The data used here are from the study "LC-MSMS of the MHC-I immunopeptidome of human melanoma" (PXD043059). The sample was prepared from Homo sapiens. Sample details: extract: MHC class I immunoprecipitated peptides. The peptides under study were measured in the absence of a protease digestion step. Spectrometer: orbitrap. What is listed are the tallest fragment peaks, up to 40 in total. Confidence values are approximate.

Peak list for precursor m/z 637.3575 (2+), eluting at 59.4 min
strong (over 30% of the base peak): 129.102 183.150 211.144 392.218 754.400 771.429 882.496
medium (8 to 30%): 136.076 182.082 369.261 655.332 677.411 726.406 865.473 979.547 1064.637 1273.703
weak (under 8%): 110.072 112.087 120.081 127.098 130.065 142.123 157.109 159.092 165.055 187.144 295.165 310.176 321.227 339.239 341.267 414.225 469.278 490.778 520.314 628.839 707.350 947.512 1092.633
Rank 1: RWAPGSVKPIY
Estimated confidence: firm
PTMs: none | Molecular formula: C61H92N16O14 | Theoretical neutral mass: 1272.6979 Da | Explained intensity: 73% | Cleavages seen: 6 of 10 | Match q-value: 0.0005 | Measured neutral mass: 1272.700 Da
Explained peaks: {"112.087": "Imm-R-NH3", "136.076": "Imm-Y", "159.092": "Imm-W", "182.082": "y1", "183.150": "int. PI-CO", "211.144": "int. PI", "295.165": "y2", "339.239": "int. KPI", "392.218": "y3", "414.225": "b3", "469.278": "int. PGSVK", "520.314": "y4", "628.839": "precursor-NH3^2+", "655.332": "b6", "726.406": "a7", "754.400": "b7", "865.473": "b8-NH3", "882.496": "b8", "979.547": "b9", "1064.637": "a10", "1092.633": "b10", "1273.703": "precursor"}